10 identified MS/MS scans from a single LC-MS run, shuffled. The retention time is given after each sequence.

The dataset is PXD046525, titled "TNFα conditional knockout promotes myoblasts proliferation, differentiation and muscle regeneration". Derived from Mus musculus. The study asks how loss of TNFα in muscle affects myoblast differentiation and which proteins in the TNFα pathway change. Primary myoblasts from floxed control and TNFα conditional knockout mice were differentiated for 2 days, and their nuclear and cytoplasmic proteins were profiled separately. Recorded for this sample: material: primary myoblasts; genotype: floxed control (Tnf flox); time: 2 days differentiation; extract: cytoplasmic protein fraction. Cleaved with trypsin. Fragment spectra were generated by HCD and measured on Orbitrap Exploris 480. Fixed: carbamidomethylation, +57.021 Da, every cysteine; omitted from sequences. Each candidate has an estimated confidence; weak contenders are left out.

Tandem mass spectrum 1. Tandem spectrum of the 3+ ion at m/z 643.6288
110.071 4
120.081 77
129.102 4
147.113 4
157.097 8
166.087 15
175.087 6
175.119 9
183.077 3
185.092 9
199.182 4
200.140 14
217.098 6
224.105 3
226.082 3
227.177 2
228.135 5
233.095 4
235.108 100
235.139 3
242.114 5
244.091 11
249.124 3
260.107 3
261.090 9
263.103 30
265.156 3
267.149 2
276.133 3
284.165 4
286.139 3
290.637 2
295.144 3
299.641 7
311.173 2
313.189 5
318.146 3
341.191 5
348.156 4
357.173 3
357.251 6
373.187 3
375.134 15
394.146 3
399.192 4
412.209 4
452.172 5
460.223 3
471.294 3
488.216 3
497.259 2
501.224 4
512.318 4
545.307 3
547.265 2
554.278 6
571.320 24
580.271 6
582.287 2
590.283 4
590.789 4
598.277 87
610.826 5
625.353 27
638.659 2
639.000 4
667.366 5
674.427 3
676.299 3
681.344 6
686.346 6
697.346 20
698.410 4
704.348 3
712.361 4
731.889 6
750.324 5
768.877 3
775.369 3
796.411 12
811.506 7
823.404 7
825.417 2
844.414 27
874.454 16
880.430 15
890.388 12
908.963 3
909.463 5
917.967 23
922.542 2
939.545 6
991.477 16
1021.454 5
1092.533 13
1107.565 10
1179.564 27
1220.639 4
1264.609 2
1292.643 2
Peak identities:
147.113,y1
341.191,y3
501.224,y4
598.277,y5
299.641,y5^2
697.346,y6
844.414,y7
991.477,y8
1092.533,y9
1179.564,y10
590.283,y10^2
1292.643,y11
263.103,b2
394.146,b3
750.324,b6
129.102,y1-18
267.149,y2-17
235.108,a2
200.140,int NI-28
226.082,int EN-18
228.135,int NI
233.095,int ME-28
244.091,int EN
249.124,int TF
261.090,int ME
295.144,int FF
375.134,int MEN
452.172,int PCGH
488.216,int MENI
110.071,immonium H
120.081,immonium F
590.789,y10^2 isotope
ID: DFMENISTFFVPCGHK
Posterior probability: 99%
Recorded at 84.8 min

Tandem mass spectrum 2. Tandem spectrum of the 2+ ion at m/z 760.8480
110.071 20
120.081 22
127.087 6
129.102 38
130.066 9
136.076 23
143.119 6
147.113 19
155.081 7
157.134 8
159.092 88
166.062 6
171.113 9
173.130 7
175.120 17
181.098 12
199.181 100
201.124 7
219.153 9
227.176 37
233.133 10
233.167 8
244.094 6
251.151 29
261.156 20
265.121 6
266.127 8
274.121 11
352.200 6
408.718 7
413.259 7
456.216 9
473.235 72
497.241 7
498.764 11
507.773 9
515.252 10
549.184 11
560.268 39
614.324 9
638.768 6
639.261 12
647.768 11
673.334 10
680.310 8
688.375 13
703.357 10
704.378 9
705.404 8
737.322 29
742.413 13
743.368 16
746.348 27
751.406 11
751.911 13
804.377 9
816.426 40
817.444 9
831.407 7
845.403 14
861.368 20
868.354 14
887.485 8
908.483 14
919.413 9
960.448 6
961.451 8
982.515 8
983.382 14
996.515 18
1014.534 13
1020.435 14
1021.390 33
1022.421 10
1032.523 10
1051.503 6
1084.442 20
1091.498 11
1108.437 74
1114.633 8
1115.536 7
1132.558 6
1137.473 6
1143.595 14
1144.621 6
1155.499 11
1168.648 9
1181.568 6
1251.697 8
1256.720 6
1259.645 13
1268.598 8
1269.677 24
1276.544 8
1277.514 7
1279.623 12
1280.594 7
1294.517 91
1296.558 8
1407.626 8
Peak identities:
147.113,y1
261.156,y2
473.235,y4
560.268,y5
746.348,y6
861.368,y7
1108.437,y9
1294.517,y10
647.768,y10^2
227.176,b2
413.259,b3
129.102,y1-18
456.216,y4-17
199.181,a2
274.121,int WS
159.092,immonium W
ID: IIWSCDWSPDNK
Posterior probability: 99%
Apparently also in the isolation window: IPSAVGYQPTLATDMGTM[Oxidation]QER, charge 3, m/z 761.36; its peaks: y1 175.120, y6 737.322, b8 816.426, b10 1014.534, y9 1084.442
Recorded at 58.1 min

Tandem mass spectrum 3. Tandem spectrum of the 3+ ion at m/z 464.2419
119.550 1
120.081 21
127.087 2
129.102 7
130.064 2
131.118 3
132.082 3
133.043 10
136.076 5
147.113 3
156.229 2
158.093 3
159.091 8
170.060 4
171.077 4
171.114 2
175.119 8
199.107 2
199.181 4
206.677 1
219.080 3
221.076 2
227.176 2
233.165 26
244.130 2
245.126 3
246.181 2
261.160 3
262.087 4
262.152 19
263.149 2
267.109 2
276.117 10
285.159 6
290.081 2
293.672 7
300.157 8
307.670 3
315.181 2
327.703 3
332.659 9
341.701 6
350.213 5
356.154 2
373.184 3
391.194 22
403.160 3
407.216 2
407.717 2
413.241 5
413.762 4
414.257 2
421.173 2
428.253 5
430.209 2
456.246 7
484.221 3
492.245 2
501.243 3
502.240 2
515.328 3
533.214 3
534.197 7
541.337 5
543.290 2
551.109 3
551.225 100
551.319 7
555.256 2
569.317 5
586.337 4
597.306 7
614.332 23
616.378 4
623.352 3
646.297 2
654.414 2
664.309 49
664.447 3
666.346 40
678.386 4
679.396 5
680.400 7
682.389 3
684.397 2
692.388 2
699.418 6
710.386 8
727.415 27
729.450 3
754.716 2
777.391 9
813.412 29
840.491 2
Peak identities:
175.119,y1
262.152,y2
391.194,y3
551.225,y4
276.117,y4^2
664.309,y5
332.659,y5^2
777.391,y6
315.181,b2
158.093,b2^2
430.209,b3
501.243,b4
614.332,b5
307.670,b5^2
727.415,b6
840.491,b7
245.126,y2-17
373.184,y3-18
533.214,y4-18
534.197,y4-17
267.109,y4-18^2
646.297,y5-18
484.221,b4-17
597.306,b5-17
710.386,b6-17
586.337,a5
699.418,a6
199.181,int LL-28
227.176,int LL
244.130,int KD
262.087,int CE-28
290.081,int CE
300.157,int DAL
413.241,int DALL
428.253,int KDAL
133.043,immonium C(cam)
159.091,immonium W
ID: WKDALLLCESR
Posterior probability: 99%
Recorded at 45.9 min

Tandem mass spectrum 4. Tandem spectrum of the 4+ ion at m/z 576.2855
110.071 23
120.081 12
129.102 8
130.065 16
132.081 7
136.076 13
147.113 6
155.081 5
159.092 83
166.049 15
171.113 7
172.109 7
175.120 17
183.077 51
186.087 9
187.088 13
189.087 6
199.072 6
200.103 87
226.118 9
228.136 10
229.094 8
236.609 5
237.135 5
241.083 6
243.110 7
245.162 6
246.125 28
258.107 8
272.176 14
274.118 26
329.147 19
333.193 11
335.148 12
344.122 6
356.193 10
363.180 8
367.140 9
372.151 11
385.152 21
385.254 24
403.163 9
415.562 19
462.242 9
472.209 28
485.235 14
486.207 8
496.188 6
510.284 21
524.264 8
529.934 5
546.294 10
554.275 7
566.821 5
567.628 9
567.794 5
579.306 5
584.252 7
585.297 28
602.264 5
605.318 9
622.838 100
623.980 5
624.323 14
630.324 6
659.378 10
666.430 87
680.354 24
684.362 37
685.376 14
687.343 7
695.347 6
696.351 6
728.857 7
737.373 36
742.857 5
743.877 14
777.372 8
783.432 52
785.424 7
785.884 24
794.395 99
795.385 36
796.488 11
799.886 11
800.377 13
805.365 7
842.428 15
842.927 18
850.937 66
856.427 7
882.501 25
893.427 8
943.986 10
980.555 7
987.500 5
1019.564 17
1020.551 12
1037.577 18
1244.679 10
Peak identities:
175.120,y1
335.148,y2
472.209,y3
236.609,y3^2
585.297,y4
684.362,y5
783.432,y6
882.501,y7
1019.564,y8
510.284,y8^2
1244.679,y10
622.838,y10^2
415.562,y10^3
680.354,y11^2
737.373,y12^2
794.395,y13^2
529.934,y13^3
850.937,y14^2
567.628,y14^3
943.986,y15^2
987.500,y16^2
200.103,b2
329.147,b3
602.264,b5
728.857,y12-17^2
785.884,y13-17^2
842.428,y14-17^2
183.077,b2-17
584.252,b5-18
172.109,a2
226.118,int PQ
228.136,int LN
229.094,int NN
237.135,int HV
246.125,int SW-28
258.107,int QE
274.118,int SW
344.122,int NND
363.180,int PQH
385.152,int ESW-18
403.163,int ESW
110.071,immonium H
159.092,immonium W
842.927,y14-17^2 isotope
ID: AQESWLNNDPQHVVVIHCR
Posterior probability: 99%
Recorded at 44.6 min

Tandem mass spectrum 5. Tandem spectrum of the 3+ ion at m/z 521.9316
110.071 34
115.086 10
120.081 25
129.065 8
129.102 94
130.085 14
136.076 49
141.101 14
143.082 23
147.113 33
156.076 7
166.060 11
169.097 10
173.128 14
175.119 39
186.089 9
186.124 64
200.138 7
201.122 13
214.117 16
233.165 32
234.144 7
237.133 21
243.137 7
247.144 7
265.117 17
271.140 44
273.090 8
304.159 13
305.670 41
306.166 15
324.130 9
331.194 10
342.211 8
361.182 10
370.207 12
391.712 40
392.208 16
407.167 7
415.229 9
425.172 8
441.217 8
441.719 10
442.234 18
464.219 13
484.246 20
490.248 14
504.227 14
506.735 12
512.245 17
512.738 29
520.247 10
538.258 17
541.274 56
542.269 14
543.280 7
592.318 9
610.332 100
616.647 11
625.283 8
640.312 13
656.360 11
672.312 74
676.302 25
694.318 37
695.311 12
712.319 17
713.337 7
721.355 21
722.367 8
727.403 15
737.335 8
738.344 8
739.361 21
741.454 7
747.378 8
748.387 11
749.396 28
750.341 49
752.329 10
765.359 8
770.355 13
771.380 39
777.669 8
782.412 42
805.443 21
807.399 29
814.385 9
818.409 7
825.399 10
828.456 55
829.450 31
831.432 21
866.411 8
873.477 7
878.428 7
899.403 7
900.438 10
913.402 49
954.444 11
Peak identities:
147.113,y1
442.234,y4
610.332,y6
305.670,y6^2
739.361,y7
324.130,b3
425.172,b4
538.258,b5
625.283,b6
712.319,b7
825.399,b8
954.444,b9
129.102,y1-18
130.085,y1-17
200.138,y2-18
201.122,y2-17
592.318,y6-18
721.355,y7-18
361.182,y7-18^2
738.344,y14-17^2
407.167,b4-18
520.247,b5-18
694.318,b7-18
807.399,b8-18
464.219,int PAHSA
110.071,immonium H
ID: ADHTLSSLEPAHSAK
Posterior probability: 99%
Recorded at 16.4 min

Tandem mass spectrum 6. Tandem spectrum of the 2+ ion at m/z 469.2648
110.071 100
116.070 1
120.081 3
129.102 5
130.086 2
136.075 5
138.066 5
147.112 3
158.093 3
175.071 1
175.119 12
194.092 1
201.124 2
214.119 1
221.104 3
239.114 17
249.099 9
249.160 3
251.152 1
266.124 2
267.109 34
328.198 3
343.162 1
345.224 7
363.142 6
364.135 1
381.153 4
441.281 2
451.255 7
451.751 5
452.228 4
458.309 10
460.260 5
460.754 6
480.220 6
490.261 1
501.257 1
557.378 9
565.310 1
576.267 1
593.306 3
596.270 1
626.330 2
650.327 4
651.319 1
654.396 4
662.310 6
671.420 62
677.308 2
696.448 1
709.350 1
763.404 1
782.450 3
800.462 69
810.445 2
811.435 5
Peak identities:
175.119,y1
345.224,y3
458.309,y4
557.378,y5
671.420,y6
800.462,y7
267.109,b2
381.153,b3
480.220,b4
593.306,b5
650.327,b6
763.404,b7
158.093,y1-17
328.198,y3-17
441.281,y4-17
654.396,y6-17
782.450,y7-18
249.099,b2-18
363.142,b3-18
239.114,a2
452.228,a4
565.310,a5
460.260,parent-18^2
460.754,parent-17^2
214.119,int NV
343.162,int ENV
110.071,immonium H
ID: HENVIGIR
Posterior probability: 99%
Recorded at 17.1 min

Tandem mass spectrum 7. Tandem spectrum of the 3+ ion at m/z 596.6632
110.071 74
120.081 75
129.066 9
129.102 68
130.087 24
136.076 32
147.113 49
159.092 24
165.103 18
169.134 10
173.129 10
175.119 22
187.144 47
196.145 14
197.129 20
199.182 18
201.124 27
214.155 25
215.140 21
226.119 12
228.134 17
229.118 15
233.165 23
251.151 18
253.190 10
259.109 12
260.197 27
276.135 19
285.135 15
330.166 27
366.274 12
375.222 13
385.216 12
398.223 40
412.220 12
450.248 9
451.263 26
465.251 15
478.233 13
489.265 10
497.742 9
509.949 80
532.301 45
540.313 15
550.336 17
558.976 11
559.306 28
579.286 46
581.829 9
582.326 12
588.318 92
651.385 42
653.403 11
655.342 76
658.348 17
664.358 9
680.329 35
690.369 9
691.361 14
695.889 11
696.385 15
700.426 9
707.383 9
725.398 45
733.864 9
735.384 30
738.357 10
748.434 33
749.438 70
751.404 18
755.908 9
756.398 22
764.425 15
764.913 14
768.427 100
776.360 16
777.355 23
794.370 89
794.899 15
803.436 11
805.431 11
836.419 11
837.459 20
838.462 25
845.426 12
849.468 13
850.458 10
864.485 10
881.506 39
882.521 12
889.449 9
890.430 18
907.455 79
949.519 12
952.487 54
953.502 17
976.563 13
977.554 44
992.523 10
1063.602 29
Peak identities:
147.113,y1
375.222,y3
489.265,y4
838.462,y7
581.829,y10^2
695.889,y12^2
764.425,y13^2
509.949,y13^3
398.223,b3
725.398,b6
1063.602,b9
532.301,b9^2
707.383,b12^2
129.102,y1-18
130.087,y1-17
949.519,y8-17
755.908,y13-17^2
233.165,a2
110.071,immonium H
120.081,immonium F
582.326,y10^2 isotope
696.385,y12^2 isotope
ID: IFHLDVPQIHVNLDK
Posterior probability: 99%
Recorded at 71.3 min

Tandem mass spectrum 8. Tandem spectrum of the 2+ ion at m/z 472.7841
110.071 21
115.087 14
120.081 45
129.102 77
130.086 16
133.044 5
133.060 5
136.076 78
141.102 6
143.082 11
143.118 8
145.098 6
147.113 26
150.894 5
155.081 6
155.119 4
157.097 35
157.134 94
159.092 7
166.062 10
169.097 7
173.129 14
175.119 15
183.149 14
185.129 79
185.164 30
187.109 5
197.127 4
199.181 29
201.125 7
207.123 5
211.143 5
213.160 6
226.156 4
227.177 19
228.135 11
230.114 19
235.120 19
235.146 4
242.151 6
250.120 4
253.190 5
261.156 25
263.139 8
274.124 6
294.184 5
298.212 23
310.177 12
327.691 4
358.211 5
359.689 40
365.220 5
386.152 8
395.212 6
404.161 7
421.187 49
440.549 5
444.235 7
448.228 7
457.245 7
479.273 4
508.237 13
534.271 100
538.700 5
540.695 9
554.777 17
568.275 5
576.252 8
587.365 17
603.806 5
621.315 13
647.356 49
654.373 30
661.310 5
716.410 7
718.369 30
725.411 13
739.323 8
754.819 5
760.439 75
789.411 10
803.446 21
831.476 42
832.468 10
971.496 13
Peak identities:
147.113,y1
261.156,y2
421.187,y3
534.271,y4
647.356,y5
760.439,y6
831.476,y7
185.129,b2
298.212,b3
129.102,y1-18
130.086,y1-17
404.161,y3-17
157.134,a2
133.044,immonium C(cam)
ID: LALIICNK
Posterior probability: 99%
Recorded at 48.6 min

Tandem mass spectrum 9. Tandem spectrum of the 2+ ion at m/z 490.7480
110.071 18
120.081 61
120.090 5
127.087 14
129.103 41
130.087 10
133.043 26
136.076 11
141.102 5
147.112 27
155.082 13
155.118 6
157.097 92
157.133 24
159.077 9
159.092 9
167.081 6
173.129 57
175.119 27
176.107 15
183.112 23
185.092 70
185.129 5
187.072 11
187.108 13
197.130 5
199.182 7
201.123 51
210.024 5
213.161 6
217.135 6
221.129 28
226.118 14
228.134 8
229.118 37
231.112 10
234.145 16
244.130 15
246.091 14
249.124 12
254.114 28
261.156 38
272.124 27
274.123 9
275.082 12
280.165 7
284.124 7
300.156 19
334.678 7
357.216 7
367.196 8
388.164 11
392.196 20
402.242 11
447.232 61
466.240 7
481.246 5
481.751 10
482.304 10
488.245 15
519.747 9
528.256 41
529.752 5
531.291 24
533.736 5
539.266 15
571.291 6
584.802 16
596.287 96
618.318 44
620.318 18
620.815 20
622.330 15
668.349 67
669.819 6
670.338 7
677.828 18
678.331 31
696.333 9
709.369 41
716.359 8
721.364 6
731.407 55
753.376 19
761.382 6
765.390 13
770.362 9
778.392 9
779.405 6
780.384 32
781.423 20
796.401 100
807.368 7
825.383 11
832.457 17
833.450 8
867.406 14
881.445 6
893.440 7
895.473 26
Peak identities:
147.112,y1
261.156,y2
392.196,y3
539.266,y4
596.287,y5
709.369,y6
796.401,y7
447.232,y8^2
185.092,b2
272.124,b3
129.103,y1-18
130.087,y1-17
778.392,y7-18
167.081,b2-18
254.114,b3-18
367.196,b4-18
571.291,b6-18
157.097,a2
244.130,a3
120.081,immonium F
ID: SPSIGFMNK
Posterior probability: 99%
Recorded at 36.6 min

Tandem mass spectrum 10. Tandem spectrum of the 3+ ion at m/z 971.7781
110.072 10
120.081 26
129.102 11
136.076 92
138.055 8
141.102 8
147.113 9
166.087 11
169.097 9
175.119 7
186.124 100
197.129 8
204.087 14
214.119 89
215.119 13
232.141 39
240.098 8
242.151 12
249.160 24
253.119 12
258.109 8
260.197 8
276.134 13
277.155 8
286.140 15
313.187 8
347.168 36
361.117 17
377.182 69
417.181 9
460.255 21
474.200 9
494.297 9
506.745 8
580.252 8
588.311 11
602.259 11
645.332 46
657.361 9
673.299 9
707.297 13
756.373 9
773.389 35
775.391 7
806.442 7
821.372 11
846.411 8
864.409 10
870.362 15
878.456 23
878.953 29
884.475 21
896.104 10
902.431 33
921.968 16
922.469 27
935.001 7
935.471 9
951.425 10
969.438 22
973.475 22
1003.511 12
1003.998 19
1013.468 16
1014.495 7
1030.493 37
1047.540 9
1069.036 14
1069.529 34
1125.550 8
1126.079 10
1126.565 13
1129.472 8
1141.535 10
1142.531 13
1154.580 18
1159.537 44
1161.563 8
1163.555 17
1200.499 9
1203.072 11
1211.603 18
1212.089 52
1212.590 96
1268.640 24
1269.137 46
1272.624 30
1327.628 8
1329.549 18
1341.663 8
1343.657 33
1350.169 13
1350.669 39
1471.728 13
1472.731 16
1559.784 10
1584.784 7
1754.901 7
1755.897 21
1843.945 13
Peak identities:
175.119,y1
232.141,y2
347.168,y3
460.255,y4
588.311,y5
645.332,y6
773.389,y7
902.431,y8
1030.493,y9
1159.537,y10
1272.624,y11
1343.657,y12
1471.728,y13
1584.784,y14
276.134,b2
707.297,b6
870.362,b7
969.438,b8
1129.472,b9
1200.499,b10
1329.549,b11
286.140,y5-17^2
756.373,y7-17
1013.468,y9-17
506.745,y9-18^2
1141.535,y10-18
1203.072,y21-17^2
474.200,b4-18
951.425,b8-18
313.187,int LQA
361.117,int CAE
120.081,immonium F
136.076,immonium Y
1142.531,y10-18 isotope
1472.731,y13 isotope
ID: FQDTSQYVCAELQALEQEQGQIDGR
Posterior probability: 90%
Recorded at 81.7 min